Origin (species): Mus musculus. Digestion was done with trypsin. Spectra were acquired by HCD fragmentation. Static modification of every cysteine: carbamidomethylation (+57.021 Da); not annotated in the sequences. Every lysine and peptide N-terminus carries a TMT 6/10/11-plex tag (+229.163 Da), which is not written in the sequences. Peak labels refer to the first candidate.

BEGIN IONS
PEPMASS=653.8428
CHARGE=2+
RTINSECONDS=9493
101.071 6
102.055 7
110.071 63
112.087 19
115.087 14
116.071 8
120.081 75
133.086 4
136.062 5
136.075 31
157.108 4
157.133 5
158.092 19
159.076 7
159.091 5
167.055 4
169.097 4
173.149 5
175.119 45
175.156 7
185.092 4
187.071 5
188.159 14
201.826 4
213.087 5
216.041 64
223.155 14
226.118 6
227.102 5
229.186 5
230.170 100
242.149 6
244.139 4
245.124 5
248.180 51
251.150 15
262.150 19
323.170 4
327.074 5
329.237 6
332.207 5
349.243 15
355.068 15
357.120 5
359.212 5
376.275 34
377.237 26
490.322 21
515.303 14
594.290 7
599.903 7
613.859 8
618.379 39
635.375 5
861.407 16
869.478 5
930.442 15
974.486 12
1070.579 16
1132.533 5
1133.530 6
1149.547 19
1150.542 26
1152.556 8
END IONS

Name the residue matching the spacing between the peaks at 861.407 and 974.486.
The two peaks differ by 113.079; this matches leucine or isoleucine (L/I), residue mass 113.084.

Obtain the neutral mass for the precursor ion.
Subtract 1.00728 from the m/z and multiply the result by 2: 1305.671 Da.

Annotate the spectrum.
- 101.071: Imm-Q
- 112.087: Imm-R-17
- 120.081: Imm-F
- 136.075: Imm-Y
- 157.108: y1-18
- 158.092: y1-17
- 175.119: y1
- 216.041: Imm-Y(ph)
- 230.170: cleaved tag
- 244.139: y2-18
- 245.124: y2-17
- 262.150: y2
- 349.243: a1
- 377.237: b1
- 490.322: b2
- 618.379: b3
- 861.407: b4
- 930.442: y7
- 974.486: b5

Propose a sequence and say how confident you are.
FIQY(ph)LASR
Assignment confidence: almost certain